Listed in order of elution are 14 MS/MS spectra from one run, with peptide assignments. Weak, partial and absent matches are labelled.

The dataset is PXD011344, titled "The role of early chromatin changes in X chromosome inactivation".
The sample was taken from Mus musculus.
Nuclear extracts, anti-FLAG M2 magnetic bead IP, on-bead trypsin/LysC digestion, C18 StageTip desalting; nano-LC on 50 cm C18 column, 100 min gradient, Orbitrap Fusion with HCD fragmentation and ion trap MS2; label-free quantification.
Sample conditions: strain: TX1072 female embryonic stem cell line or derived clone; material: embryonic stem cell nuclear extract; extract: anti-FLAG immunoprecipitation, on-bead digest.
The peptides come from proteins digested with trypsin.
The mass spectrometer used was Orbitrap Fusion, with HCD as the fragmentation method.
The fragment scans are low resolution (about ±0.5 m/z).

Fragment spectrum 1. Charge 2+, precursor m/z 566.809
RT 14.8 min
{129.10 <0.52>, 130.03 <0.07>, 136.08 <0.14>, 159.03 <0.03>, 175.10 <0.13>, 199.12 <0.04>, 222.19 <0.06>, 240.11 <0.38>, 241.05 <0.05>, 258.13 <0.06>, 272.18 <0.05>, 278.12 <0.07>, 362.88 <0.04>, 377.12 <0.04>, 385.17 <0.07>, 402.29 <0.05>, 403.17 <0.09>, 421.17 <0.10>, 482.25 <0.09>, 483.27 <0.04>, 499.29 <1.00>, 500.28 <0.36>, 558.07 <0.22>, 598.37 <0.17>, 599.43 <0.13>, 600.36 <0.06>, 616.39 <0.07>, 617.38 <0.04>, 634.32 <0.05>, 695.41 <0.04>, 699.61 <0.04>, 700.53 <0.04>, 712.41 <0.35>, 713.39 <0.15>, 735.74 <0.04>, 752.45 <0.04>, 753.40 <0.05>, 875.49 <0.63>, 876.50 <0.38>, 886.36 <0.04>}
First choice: EKYNVPLNR
P(correct): 99%
Molecular formula: C50H81N15O15
Calculated monoisotopic mass: 1131.6037 Da
Share of listed intensity explained: 73%
Protein match: LIM domain and actin-binding protein 1 (Lima1, Q9ERG0)
Position in protein: 188-196
Neutral mass: 1131.603 Da
Labelled peaks: Imm-Y = 136.08; y1 = 175.10; b2-H2O = 240.11; b2 = 258.13; y2-NH3 = 272.18; y3-NH3 = 385.17; y3 = 402.29; b3-H2O = 403.17; b3 = 421.17; y4-NH3 = 482.25; y4 = 499.29; y4+i = 500.28; parent-H2O(2+) = 558.07; y5 = 598.37; b5-H2O = 616.39; b5 = 634.32; y6-NH3 = 695.41; y6 = 712.41; y7 = 875.49; y7+i = 876.50

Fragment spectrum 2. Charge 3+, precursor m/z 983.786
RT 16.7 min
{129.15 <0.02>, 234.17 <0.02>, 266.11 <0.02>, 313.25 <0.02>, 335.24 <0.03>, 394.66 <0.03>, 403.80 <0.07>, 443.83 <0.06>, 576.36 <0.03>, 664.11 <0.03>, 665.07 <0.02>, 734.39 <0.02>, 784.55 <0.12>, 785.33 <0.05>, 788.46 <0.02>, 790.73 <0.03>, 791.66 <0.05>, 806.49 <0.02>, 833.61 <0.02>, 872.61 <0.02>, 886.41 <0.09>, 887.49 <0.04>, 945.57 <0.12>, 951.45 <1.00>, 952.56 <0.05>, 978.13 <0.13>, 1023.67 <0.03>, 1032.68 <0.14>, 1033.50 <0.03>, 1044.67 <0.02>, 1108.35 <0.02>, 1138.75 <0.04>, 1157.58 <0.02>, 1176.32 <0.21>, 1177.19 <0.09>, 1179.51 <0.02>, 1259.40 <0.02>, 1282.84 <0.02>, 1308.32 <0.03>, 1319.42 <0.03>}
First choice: no reliable match
Neutral mass: 2948.336 Da

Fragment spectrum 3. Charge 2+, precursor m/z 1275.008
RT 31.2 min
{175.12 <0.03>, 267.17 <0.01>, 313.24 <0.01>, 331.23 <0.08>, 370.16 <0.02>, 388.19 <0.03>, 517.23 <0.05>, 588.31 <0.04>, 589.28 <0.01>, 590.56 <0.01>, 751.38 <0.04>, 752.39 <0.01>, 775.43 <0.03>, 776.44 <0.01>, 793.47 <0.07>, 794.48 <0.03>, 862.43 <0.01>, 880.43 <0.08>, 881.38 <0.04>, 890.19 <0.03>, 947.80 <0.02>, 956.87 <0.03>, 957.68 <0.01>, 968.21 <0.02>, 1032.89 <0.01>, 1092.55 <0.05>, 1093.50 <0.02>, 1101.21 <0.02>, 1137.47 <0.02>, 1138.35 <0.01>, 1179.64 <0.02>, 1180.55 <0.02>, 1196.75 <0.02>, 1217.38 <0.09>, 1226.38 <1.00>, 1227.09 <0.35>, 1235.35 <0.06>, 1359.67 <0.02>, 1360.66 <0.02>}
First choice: SYHEAYEPDYGGGYS[Phospho]PSYDRR
P(correct): 90%
Competing matches: SYHEAYEPDYGGGYSPS[Phospho]YDRR [10%]
Molecular formula: C109H146N29O41P
Calculated monoisotopic mass: 2547.9969 Da
Share of listed intensity explained: 70%
Protein match: Tight junction protein 2 (Tjp2, Q9Z0U1)
Position in protein: 225-245
Neutral mass: 2548.001 Da
Labelled peaks (top candidate): y1 = 175.12; y2-H2O = 313.24; y2 = 331.23; b3 = 388.19; b4 = 517.23; b5 = 588.31; b5+i = 589.28; b6 = 751.38; b6+i = 752.39; y6-H2O = 775.43; y6 = 793.47; y6+i = 794.48; b7 = 880.43; b7+i = 881.38; y17-H3PO4(2+) = 968.21; b9 = 1092.55; b9+i = 1093.50; y9 = 1180.55; y11-H3PO4 = 1196.75; parent-H3PO4(2+) = 1226.38; y12-H3PO4 = 1359.67; y12-H3PO4+i = 1360.66

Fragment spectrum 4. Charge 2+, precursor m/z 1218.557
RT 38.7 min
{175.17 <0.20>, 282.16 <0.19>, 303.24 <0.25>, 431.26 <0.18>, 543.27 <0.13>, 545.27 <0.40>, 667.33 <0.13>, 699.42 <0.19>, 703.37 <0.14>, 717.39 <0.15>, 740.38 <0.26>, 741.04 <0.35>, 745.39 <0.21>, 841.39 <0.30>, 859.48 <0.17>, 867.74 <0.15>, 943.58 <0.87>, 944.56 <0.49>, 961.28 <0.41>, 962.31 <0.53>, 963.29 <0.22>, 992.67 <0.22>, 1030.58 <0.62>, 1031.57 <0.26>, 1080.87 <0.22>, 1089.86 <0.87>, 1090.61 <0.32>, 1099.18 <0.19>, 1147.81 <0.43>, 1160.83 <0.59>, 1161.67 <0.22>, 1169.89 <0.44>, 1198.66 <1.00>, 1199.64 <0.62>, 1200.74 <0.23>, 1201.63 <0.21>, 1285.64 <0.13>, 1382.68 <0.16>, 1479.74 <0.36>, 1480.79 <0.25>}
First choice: AAPTTSSSSS[Phospho]PPSPASPTSLNQGAR
P(correct): 65%
Competing matches: AAPTTSSSS[Phospho]SPPSPASPTSLNQGAR [10%]; AAPTTS[Phospho]SSSSPPSPASPTSLNQGAR [5%]; AAPTTSS[Phospho]SSSPPSPASPTSLNQGAR [5%]
Neutral mass: 2435.099 Da
Labelled peaks (top candidate): y1 = 175.17; y3 = 303.24; y4 = 431.26; y5 = 545.27; b8 = 703.37; y15(2+) = 740.38; y7 = 745.39; b10-H3PO4 = 859.48; y17(2+) = 867.74; y9 = 943.58; y9+i = 944.56; y10 = 1030.58; y10+i = 1031.57; y22(2+) = 1099.18; y23(2+) = 1147.81; parent-H3PO4(2+) = 1169.89; y12 = 1198.66; y12+i = 1199.64; y13 = 1285.64; y14 = 1382.68; y15 = 1479.74; y15+i = 1480.79

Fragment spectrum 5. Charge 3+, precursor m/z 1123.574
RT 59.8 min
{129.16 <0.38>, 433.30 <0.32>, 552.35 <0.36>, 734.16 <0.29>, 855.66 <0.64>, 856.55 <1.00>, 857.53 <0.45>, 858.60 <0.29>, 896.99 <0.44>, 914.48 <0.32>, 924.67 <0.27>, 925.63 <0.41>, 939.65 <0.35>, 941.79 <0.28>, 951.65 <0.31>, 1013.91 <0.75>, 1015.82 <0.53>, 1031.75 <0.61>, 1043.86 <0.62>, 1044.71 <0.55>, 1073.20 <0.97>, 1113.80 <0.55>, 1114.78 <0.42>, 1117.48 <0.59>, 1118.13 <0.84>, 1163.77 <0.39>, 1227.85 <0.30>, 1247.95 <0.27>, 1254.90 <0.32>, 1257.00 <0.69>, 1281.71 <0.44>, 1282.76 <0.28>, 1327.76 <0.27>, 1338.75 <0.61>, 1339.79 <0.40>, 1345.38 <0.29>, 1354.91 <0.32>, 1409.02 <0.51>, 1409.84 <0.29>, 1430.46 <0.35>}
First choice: FKFEPHQESGWLGDGVSKGPAASVPLQEELK picked at isotope +1
P(correct): 90%
Molecular formula: C153H231N39O47
Calculated monoisotopic mass: 3366.6885 Da
Share of listed intensity explained: 63%
Protein match: Microtubule cross-linking factor 1 (Mtcl1, Q3UHU5)
Position in protein: 661-691
Neutral mass: 3367.700 Da (M+1 peak)
Labelled peaks: y1-H2O = 129.16; b4 = 552.35; y14(2+) = 734.16; y17(2+) = 855.66; y7 = 856.55; y7+i = 857.53; b7 = 914.48; y27(3+) = 939.65; y19(2+) = 941.79; b17(2+) = 951.65; b18(2+) = 1015.82; y29(3+) = 1031.75; b19(2+) = 1043.86; y10 = 1113.80; y10+i = 1114.78; parent-H2O(3+) = 1117.48; b22(2+) = 1163.77; y24(2+) = 1227.85; b24-H2O(2+) = 1247.95; b24(2+) = 1257.00; y12 = 1281.71; y12+i = 1282.76; y13 = 1338.75; y13+i = 1339.79; y27(2+) = 1409.02

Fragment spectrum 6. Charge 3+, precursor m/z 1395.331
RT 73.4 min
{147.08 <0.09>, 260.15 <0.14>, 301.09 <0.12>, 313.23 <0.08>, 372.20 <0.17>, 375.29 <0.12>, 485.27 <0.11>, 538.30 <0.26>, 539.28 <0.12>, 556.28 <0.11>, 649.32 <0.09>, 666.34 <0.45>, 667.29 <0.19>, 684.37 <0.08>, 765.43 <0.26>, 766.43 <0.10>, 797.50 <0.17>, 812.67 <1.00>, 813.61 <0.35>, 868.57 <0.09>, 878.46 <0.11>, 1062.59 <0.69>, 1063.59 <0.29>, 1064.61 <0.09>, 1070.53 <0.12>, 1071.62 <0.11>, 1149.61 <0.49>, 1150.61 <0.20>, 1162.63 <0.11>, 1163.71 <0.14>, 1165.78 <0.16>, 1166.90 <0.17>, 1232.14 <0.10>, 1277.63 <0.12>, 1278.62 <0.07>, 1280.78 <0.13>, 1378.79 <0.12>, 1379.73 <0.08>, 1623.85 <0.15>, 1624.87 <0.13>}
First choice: TAQALAQLAAQHSQSGSTTTSSWDMGSTTQSPSLVQYDLK picked at isotope +1
P(correct): 35%
Competing matches: TAQALAQLAAQHSQ[Deamidated]SGSTTTSSWDMGSTTQSPSLVQYDLK [20%]; TAQALAQLAAQ[Deamidated]HSQSGSTTTSSWDMGSTTQSPSLVQYDLK [20%]; TAQALAQLAAQHSQSGSTTTSSWDMGSTTQ[Deamidated]SPSLVQYDLK [10%]
Neutral mass: 4182.971 Da (M+1 peak)
Labelled peaks (top candidate): y1 = 147.08; y2 = 260.15; b3 = 301.09; b4 = 372.20; y3 = 375.29; b5 = 485.27; y4 = 538.30; b6 = 556.28; y5-NH3 = 649.32; y5 = 666.34; y5+i = 667.29; b7 = 684.37; y6 = 765.43; y6+i = 766.43; b8 = 797.50; y15(2+) = 812.67; b9 = 868.57; y7 = 878.46; y9 = 1062.59; y9+i = 1063.59; y10 = 1149.61; y10+i = 1150.61; y11 = 1277.63; y11+i = 1278.62; b25(2+) = 1280.78; y12 = 1378.79; y12+i = 1379.73; y15 = 1623.85; y15+i = 1624.87

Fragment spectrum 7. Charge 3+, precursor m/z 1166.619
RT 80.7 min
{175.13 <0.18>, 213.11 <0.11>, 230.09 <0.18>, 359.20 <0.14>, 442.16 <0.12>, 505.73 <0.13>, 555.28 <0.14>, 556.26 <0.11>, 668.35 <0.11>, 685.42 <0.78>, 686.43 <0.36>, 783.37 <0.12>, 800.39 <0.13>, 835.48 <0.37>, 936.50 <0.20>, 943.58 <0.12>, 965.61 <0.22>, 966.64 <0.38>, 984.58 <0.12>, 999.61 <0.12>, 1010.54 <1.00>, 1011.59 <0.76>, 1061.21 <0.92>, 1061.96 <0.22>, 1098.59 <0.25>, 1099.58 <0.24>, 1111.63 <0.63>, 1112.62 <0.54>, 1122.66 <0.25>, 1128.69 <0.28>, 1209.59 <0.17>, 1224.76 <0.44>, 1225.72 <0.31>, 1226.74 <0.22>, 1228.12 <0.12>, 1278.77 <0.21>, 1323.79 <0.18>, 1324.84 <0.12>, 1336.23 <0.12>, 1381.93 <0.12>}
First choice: TQETILQQRPSVFQGTNGTSVITPLDPTAQLR picked at isotope +1
P(correct): 75%
Competing matches: TQETILQQRPSVFQGTN[Deamidated]GTSVITPLDPTAQLR [10%]
Protein match: Nuclear receptor corepressor 1 (Ncor1, Q60974)
Position in protein: 1779-1810
Neutral mass: 3496.835 Da (M+1 peak)
Labelled peaks (top candidate): y1 = 175.13; b2-NH3 = 213.11; b2 = 230.09; b3 = 359.20; b4-H2O = 442.16; y9(2+) = 505.73; b5-H2O = 555.28; b6-H2O or y6-NH3 = 668.35; y6 = 685.42; y7-NH3 = 783.37; y7 = 800.39; b18-H2O(2+) = 984.58; y9 = 1010.54; y9+i = 1011.59; b9 = 1098.59; y10 = 1111.63; y10+i = 1112.62; y11 = 1224.76; y11+i = 1225.72; y12 = 1323.79; y12+i = 1324.84

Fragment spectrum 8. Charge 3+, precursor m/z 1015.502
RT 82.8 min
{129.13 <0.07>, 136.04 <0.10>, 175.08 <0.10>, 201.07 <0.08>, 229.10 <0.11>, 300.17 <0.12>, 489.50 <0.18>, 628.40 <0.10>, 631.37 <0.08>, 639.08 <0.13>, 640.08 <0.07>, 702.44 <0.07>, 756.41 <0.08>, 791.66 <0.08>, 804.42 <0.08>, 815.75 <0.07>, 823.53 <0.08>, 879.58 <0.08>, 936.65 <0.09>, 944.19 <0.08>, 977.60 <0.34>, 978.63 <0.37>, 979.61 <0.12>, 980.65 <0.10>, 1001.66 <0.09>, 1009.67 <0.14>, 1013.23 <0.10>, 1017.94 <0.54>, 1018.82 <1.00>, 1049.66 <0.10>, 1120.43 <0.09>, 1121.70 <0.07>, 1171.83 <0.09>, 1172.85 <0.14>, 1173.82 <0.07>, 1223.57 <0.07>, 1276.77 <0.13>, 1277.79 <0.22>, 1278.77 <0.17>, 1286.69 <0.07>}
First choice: HLDSRPGPCPPQLGLALAQLACCCMHRR picked at isotope +1
P(correct): 80%
Neutral mass: 3043.484 Da (M+1 peak)
Labelled peaks: y1 = 175.08; y4(2+) = 300.17; y5 = 702.44; b24(3+) = 815.75; y15(2+) = 823.53; y17(2+) = 944.19; b22(2+) = 1120.43; b23(2+) = 1171.83; b24(2+) = 1223.57

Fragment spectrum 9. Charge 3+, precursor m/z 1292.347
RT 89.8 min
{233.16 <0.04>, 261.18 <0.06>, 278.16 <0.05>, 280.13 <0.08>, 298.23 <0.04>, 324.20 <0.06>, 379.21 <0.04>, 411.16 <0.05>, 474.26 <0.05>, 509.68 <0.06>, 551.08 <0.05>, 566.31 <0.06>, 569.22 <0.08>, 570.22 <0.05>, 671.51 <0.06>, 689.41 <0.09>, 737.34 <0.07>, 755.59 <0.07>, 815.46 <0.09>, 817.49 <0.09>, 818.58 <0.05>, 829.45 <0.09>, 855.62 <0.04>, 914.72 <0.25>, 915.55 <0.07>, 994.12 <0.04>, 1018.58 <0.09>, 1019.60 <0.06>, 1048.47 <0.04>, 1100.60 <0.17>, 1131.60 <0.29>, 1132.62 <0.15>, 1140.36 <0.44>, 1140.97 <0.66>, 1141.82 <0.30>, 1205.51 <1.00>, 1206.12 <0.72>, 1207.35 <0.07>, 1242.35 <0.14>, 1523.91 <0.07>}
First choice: IFPPESSAPAPLALPLSVTSAPTAVNSSAPADKPLSNMK picked at isotope +1
P(correct): 65%
Competing matches: IFPPESSAPAPLALPLSVTSAPTAVN[Deamidated]SSAPADKPLSNMK [15%]
Neutral mass: 3874.019 Da (M+1 peak)
Labelled peaks (top candidate): a2 = 233.16; y2 = 278.16; y10(2+) = 551.08; b5-H2O = 566.31; y6 = 689.41; y16(2+) = 815.46; y7 = 817.49; y7+i = 818.58; b8 = 829.45; y18(2+) = 914.72; y10 = 1100.60; y35(3+) = 1140.97; y37(3+) = 1205.51; y25(2+) = 1242.35

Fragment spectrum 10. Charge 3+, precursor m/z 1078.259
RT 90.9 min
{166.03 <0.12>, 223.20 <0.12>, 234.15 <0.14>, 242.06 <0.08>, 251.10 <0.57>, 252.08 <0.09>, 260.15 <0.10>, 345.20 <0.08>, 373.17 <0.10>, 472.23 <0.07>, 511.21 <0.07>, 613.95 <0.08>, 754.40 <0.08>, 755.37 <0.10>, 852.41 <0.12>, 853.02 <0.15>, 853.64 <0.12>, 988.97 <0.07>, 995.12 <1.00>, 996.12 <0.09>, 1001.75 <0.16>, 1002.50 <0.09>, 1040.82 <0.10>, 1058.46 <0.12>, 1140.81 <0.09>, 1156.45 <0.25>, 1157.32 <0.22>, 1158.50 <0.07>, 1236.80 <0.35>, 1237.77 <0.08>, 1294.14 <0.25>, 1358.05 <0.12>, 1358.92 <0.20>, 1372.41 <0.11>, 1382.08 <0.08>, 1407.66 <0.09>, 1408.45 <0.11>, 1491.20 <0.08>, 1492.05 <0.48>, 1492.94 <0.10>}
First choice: LHPAVQDGCPVLGQ[Deamidated]LPPLVAPSLLEQEVRR
P(correct): 35%
Competing matches: LHPAVQDGCPVLGQLPPLVAPSLLEQ[Deamidated]EVRR [30%]
Neutral mass: 3231.755 Da
Labelled peaks (top candidate): a2 = 223.20; b2 = 251.10; b5(2+) = 260.15; y10(2+) = 613.95; y13(2+) = 755.37; y15(2+) = 852.41; b17-H2O(2+) = 853.64; y28-H2O(3+) = 988.97; y28(3+) or b20-H2O(2+) = 995.12; y18(2+) = 1002.50; y29(3+) = 1040.82; y19(2+) = 1058.46; y21(2+) = 1156.45; y23(2+) = 1236.80; y24(2+) = 1294.14; y25(2+) = 1358.05; y26(2+) = 1407.66; y28(2+) = 1492.05

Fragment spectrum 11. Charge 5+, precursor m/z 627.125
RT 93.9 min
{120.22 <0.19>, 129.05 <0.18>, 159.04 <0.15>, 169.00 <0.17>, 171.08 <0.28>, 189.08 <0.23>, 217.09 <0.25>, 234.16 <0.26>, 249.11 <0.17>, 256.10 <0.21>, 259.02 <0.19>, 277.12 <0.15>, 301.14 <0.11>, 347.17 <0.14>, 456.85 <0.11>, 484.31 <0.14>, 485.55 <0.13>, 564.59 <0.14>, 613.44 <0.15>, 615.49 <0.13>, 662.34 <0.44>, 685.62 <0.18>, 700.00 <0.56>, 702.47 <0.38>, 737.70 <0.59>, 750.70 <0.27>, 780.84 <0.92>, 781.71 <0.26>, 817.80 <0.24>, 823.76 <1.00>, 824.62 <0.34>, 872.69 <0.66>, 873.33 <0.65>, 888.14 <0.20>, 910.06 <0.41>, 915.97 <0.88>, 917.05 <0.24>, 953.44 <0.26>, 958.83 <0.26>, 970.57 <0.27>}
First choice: IGSEEFEELLLLMDRNRDPFIHEISK picked at isotope +1
P(correct): 98%
Molecular formula: C139H220N36O44S
Calculated monoisotopic mass: 3129.5805 Da
Share of listed intensity explained: 64%
Protein match: G-protein coupled receptor-associated sorting protein 1 (Gprasp1, Q5U4C1)
Position in protein: 1101-1126
Neutral mass: 3130.589 Da (M+1 peak)
Labelled peaks: Imm-F = 120.22; y1-H2O = 129.05; b2 = 171.08; y2-NH3 = 217.09; y2 = 234.16; y3 = 347.17; y5 = 613.44; y16(3+) = 662.34; y17(3+) = 700.00; y18(3+) = 737.70; y19(3+) = 780.84; y20(3+) = 823.76; y21(3+) = 872.69; y7 = 873.33; y22(3+) = 915.97; y8-NH3 = 953.44; y23(3+) = 958.83; y8 = 970.57

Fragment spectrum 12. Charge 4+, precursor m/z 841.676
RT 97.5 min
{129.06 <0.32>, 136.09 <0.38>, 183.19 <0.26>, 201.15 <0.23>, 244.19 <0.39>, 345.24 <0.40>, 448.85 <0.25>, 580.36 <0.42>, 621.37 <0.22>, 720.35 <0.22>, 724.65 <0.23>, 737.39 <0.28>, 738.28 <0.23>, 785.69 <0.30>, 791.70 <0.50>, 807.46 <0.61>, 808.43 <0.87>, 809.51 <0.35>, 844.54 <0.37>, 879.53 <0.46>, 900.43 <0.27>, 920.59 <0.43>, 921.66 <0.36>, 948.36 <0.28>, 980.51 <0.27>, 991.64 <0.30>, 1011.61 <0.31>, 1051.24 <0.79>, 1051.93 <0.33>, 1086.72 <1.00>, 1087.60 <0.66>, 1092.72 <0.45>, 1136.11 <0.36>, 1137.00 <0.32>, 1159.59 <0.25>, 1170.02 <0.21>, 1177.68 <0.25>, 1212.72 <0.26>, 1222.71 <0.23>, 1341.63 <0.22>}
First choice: MKDNDLLVTELYHDPSNDAVTALSVYLTPK picked at isotope +1
P(correct): 85%
Molecular formula: C149H236N36O50S
Calculated monoisotopic mass: 3361.6752 Da
Share of listed intensity explained: 52%
Protein match: BTB/POZ domain-containing protein KCTD3 (Kctd3, Q8BFX3)
Position in protein: 350-379
Neutral mass: 3362.675 Da (M+1 peak)
Labelled peaks: y1-H2O = 129.06; Imm-Y = 136.09; y2 = 244.19; y3 = 345.24; b10(2+) = 580.36; y5 = 621.37; y6 = 720.35; b21(3+) = 791.70; y7 = 807.46; b14(2+) = 844.54; y8 = 920.59; y9 = 991.64; b18(2+) = 1051.24; b19(2+) = 1086.72; y10 = 1092.72; b20(2+) = 1136.11; b10 = 1159.59; b21-H2O(2+) = 1177.68

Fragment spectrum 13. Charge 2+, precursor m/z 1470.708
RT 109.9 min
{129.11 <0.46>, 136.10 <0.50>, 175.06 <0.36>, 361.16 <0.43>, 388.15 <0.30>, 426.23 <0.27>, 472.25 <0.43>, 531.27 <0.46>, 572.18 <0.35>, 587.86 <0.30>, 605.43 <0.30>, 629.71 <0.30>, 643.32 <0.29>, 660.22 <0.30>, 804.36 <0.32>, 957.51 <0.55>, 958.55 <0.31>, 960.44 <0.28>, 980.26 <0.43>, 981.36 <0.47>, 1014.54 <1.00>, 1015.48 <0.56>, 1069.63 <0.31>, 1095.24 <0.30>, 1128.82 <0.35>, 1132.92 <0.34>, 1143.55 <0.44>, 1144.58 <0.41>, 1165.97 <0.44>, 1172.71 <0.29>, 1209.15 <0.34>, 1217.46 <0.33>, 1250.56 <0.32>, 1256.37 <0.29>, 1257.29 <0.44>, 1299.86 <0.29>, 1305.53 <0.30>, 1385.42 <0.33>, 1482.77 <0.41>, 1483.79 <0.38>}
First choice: SWGSQ[Deamidated]KEGPSLGGWPELEGPSLEGIWR
P(correct): 90%
Molecular formula: C133H194N34O42
Calculated monoisotopic mass: 2939.4090 Da
Share of listed intensity explained: 43%
Protein match: TRIO and F-actin-binding protein (Triobp, Q99KW3)
Position in protein: 1109-1135
Neutral mass: 2939.401 Da
Labelled peaks: y1 = 175.06; y2 = 361.16; y4 = 531.27; y5-NH3 = 643.32; y5 = 660.22; b7 = 804.36; y8 = 957.51; y8+i = 958.55; y9 = 1014.54; y9+i = 1015.48; y10 = 1143.55; y10+i = 1144.58; y24(2+) = 1305.53; y13 = 1482.77; y13+i = 1483.79

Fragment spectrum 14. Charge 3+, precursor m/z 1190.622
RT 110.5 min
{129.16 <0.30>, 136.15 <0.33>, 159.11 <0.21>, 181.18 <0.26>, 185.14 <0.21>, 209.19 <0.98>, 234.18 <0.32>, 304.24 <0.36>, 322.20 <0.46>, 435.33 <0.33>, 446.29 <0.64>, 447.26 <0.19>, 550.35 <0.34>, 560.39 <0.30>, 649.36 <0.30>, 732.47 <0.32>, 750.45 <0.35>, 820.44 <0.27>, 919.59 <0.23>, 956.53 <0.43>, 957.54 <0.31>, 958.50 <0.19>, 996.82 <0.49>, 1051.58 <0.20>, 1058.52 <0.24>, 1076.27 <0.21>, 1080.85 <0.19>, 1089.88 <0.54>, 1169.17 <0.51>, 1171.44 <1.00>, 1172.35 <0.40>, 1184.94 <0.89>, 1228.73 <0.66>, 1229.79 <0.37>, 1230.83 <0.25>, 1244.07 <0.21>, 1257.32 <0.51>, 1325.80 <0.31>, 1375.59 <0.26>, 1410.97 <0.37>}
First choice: HALLDVTPNAVDRLN[Deamidated]YAQWYPIVVFLNPDSK
P(correct): 30%
Competing matches: HALLDVTPNAVDRLNYAQ[Deamidated]WYPIVVFLNPDSK [30%]; HALLDVTPN[Deamidated]AVDRLNYAQWYPIVVFLNPDSK [15%]; HALLDVTPNAVDRLNYAQWYPIVVFLNPDSK picked at isotope +1 [10%]
Protein match: Tight junction protein 1 (Tjp1, P39447)
Position in protein: 703-733
Neutral mass: 3568.844 Da
Labelled peaks (top candidate): y1-H2O = 129.16; Imm-Y = 136.15; Imm-W = 159.11; a2 = 181.18; b2 = 209.19; y2 = 234.18; b3-H2O = 304.24; b3 = 322.20; b4 = 435.33; y4 = 446.29; y4+i = 447.26; b5 = 550.35; y5 = 560.39; b6 = 649.36; b7-H2O = 732.47; b7 = 750.45; y7 = 820.44; y8 = 919.59; b18(2+) = 996.82; b19(2+) = 1089.88; b20(2+) = 1171.44; parent-H2O(3+) = 1184.94; y11 = 1228.73; y11+i = 1229.79; b24(2+) = 1375.59; y24(2+) = 1410.97